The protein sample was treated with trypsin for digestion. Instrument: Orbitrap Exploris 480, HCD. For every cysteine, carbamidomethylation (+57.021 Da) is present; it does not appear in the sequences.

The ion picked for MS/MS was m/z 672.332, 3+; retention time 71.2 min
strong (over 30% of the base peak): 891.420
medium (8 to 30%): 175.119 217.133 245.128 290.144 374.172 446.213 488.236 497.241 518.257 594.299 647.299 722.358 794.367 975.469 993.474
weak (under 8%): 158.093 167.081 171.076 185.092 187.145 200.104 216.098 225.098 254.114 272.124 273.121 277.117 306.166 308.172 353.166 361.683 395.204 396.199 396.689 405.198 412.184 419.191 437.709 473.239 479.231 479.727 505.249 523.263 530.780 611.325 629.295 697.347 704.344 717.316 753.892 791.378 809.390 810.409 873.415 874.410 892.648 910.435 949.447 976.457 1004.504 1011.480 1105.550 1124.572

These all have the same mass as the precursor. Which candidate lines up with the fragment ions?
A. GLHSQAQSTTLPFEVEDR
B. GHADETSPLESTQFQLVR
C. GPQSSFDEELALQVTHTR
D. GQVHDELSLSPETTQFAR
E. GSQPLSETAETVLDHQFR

The answer is GLHSQAQSTTLPFEVEDR, option A.

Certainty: secure, 99%
Annotated peaks: 175.12 is y1; 290.14 is y2; 419.19 is y3; 518.26 is y4; 647.30 is y5; 794.37 is y6; 891.42 is y7; 446.21 is y7++; 1004.50 is y8; 1105.55 is y9; 308.17 is b3; 395.20 is b4; 523.26 is b5; 594.30 is b6; 722.36 is b7; 361.68 is b7++; 809.39 is b8; 405.20 is b8++; 910.44 is b9; 1011.48 is b10; 1124.57 is b11; 158.09 is y1-NH3; 273.12 is y2-NH3; 629.30 is y5-H2O; 873.42 is y7-H2O; 505.25 is b5-H2O; 704.34 is b7-H2O; 353.17 is b7-NH3++; 791.38 is b8-H2O; 396.69 is b8-NH3++; 993.47 is b10-H2O; 497.24 is b10-H2O++; 200.10 is QA internal; 216.10 is SQ internal; 217.13 is PF-CO internal; 225.10 is HS internal; 245.13 is PF internal; 277.12 is FE internal; 374.17 is PFE internal; 473.24 is PFEV internal